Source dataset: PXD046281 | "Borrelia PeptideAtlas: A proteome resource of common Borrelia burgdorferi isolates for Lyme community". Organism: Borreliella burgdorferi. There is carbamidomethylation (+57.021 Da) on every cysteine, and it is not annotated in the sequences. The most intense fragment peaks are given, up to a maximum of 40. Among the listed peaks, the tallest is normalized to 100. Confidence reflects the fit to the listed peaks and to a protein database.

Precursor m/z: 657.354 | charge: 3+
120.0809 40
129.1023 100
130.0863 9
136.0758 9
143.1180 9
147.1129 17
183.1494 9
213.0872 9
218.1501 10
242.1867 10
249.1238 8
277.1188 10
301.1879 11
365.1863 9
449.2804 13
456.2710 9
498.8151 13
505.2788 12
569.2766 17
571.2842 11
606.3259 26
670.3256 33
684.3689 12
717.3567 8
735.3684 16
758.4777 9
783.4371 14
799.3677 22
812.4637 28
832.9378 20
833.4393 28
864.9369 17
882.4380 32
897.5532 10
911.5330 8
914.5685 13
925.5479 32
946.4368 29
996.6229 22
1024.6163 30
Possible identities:
1) LKIGRDELVFETGFM[+15.9949]AK (99%)
Mods: oxidation on M15
Monoisotopic mass: 1969.0343 Da
Matched intensity: 82%
Bond coverage: 10 of 16
Neutral mass: 1969.040 Da
Order taken from the database: L1-K2, I3-E7, G13-F14
Fragment annotation:
* 147.1129 = y1
* 218.1501 = y2
* 365.1863 = y3
* 569.2766 = y5
* 670.3256 = y6
* 799.3677 = y7
* 946.4368 = y8
* 864.9369 = y15++
* 242.1867 = b2
* 812.4637 = b7
* 925.5479 = b8
* 1024.6163 = b9
* 129.1023 = y1-H2O
* 130.0863 = y1-NH3
* 301.1879 = y3-CH4SO
* 505.2788 = y5-CH4SO
* 606.3259 = y6-CH4SO
* 735.3684 = y7-CH4SO
* 882.4380 = y8-CH4SO
* 571.2842 = y10-NH3++
* 832.9378 = y15-CH4SO++
* 897.5532 = a8
* 996.6229 = a9
* 249.1238 = internal-FE-CO
* 277.1188 = internal-FE
* 120.0809 = imm(F)
* 833.4393 = y15-CH4SO++ isotope